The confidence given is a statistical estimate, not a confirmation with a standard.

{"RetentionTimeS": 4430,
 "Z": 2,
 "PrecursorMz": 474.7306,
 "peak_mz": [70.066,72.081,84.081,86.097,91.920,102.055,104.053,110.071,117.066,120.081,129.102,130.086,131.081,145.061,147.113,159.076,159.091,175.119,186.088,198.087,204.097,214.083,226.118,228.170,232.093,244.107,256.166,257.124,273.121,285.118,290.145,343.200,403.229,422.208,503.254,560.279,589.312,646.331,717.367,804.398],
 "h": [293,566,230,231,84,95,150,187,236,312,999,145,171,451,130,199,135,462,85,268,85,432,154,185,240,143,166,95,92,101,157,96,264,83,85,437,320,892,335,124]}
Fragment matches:
| m/z | ion |
|---|---|
| 646.33 | y5 |
| 175.12 | y1 |
| 145.06 | b2 |
| 214.08 | b3-H2O |
| 717.37 | y6 |
| 589.31 | y4 |
| 403.23 | y3 |
| 232.09 | b3 |
| 117.07 | a2 |
| 86.10 | L/I immonium |
| 159.08 | int(SA) |
| 131.08 | int(SA-CO) |
| 290.15 | y2 |
| 244.11 | int(GW) |
| 159.09 | W immonium |
| 804.40 | y7 |
| 285.12 | b4-H2O |
| 273.12 | y2-NH3 |
| 204.10 | a3 |
| 422.21 | y8-H2O++ |
Candidates:
  SGSAGWLDR | firm
Error: +0.6 ppm | Protein's organism: Homo sapiens | Precursor neutral mass: 947.447 Da | Order not shown by the fragments: S1-G2

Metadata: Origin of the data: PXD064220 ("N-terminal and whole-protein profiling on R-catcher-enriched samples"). This sample is of Homo sapiens origin. The sample: material: cell line lysate, R-catcher-enriched proteins; treatment: R-catcher pull-down (N-terminal arginylation binder); extract: whole-protein tryptic digest, high-pH RPLC fractionated; fraction: high-pH fraction 07. Digest: trypsin. Instrument and fragmentation method: Q Exactive, HCD.